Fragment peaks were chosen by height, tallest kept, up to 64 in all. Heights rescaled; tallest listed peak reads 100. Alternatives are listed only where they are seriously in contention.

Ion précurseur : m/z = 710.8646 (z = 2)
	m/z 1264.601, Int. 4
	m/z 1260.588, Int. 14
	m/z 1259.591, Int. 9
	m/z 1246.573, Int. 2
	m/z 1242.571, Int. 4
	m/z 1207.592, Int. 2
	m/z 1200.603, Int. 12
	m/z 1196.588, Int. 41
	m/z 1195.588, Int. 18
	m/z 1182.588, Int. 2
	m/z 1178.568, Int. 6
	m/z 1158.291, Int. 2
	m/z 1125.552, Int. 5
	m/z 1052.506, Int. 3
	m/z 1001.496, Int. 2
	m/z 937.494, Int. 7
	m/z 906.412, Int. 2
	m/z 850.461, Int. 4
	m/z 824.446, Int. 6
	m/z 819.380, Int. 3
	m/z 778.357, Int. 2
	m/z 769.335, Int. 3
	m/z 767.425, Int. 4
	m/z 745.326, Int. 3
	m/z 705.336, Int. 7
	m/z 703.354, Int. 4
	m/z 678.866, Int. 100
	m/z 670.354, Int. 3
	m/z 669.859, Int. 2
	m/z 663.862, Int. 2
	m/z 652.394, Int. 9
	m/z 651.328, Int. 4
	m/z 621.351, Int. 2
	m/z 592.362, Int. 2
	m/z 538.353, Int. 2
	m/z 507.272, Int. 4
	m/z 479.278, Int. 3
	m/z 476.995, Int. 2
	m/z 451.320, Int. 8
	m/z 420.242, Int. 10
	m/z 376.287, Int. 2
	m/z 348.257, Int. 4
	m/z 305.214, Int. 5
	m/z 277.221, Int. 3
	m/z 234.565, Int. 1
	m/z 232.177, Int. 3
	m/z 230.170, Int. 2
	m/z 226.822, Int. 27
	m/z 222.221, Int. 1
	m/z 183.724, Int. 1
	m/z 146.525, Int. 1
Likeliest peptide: (tmtpro)-DSM(ox)DNSK(tmtpro) (fairly high)
Calculated mass: 1419.7161 Da; Precursor mass error: -1.0 ppm; Bond coverage: 6 of 6; Measured neutral mass: 1419.715 Da
Peak labels: [(451.320, "y1"), (538.353, "y2"), (652.394, "y3"), (767.425, "y4"), (1001.496, "y6"), (420.242, "b1"), (507.272, "b2"), (769.335, "b4"), (850.461, "y5-64"), (937.494, "y6-64"), (705.336, "b4-64"), (819.380, "b5-64"), (906.412, "b6-64"), (479.278, "a2"), (678.866, "prec-64^2+"), (305.214, "cleaved tag")]

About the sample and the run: Proteolysis was carried out with trypsin. Acquired on Orbitrap Fusion Lumos.